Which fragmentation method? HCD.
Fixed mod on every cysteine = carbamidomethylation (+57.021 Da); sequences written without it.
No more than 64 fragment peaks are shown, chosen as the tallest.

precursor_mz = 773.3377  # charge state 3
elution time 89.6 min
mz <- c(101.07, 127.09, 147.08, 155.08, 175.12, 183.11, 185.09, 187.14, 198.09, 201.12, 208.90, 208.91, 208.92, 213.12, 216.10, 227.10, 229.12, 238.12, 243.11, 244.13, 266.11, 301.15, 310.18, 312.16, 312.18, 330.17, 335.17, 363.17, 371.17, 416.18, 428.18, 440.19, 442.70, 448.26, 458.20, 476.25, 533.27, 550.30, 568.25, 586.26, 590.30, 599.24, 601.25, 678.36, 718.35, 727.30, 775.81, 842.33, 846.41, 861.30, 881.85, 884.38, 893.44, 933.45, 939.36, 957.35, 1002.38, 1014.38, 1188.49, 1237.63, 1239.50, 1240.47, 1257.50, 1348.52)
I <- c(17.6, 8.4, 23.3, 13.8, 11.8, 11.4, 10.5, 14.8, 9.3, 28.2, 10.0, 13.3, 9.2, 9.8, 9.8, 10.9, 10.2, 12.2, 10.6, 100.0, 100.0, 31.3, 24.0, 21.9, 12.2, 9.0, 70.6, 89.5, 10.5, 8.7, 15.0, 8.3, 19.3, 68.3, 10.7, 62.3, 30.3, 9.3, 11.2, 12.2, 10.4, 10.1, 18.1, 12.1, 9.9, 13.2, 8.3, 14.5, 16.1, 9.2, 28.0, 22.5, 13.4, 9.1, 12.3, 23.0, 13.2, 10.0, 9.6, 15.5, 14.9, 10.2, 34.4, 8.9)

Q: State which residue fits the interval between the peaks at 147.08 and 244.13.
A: The residue mass of proline (P) is 97.05, which matches the gap of 97.05.

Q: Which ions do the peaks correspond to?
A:
147.08	y1 +Q
244.13	y2 +P
301.15	y3 +G
416.18	y4 +D
1002.38	y10
1257.50	y13 +PSA
266.11	b3 +[Gln->pyro-Glu]-QGP
363.17	b4 +P
476.25	b5 +L
533.27	b6 +G
590.30	b7 +G
718.35	b8 +Q
846.41	b9 +Q
933.45	b10 +S
227.10	y2-NH3
1239.50	y13-H2O
1240.47	y13-NH3
238.12	a3
335.17	a4
448.26	a5
127.09	GP-CO internal
155.08	GP internal
185.09	PS internal
198.09	QS-H2O internal
216.10	QS internal
243.11	NQ internal
371.17	GGQQ internal
428.18	PSAGD internal
550.30	PPLGGQ internal
101.07	immonium Q

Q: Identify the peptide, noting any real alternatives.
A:
- [Gln->pyro-Glu]-QGPPLGGQQSQPSAGDGNQDDGPQ | very high

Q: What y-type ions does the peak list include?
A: y1, y2, y3, y4, y10 and y13.